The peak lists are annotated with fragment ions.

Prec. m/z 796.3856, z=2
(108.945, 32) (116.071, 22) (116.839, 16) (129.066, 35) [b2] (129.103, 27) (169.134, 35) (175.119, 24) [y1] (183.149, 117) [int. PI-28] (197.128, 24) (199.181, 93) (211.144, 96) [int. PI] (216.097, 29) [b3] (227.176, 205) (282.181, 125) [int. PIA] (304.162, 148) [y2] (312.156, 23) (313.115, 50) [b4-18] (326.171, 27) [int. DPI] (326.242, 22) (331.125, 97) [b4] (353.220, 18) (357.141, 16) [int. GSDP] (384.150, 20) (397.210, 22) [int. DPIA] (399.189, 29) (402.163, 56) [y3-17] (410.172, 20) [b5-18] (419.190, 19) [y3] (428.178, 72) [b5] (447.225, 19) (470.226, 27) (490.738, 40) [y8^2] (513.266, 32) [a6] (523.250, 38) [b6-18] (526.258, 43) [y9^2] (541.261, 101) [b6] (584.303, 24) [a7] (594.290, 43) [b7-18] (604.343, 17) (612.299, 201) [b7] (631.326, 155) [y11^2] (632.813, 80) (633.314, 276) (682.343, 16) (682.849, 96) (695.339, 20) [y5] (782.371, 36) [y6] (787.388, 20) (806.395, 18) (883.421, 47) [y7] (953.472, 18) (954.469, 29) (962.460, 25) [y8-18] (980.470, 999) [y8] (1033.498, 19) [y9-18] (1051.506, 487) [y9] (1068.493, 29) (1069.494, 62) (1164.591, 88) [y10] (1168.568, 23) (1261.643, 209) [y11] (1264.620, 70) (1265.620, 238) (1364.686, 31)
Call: AGSDPIAPTSYIDER
Reliability: secure
Mods: none; Formula: C68H106N18O26; Share of listed intensity explained: 69%; Bonds covered: 12 of 14; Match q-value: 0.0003; From protein: TonB-dependent receptor plug (Celly_2491, F0RI27); Position in protein: 548-562; Neutral mass: 1590.757 Da; Peptide ends: one end was not made by the enzyme; Residues whose order the peaks leave open: A1-G2, Y11-I12

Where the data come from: The study covers Cellulophaga lytica and Pseudosulfitobacter pseudonitzschiae. Recorded for this sample: material: cells from agar colonies; medium: RMAR agar (1.2% agar). The sample was digested using trypsin. Acquisition: HCD on Orbitrap Exploris 480.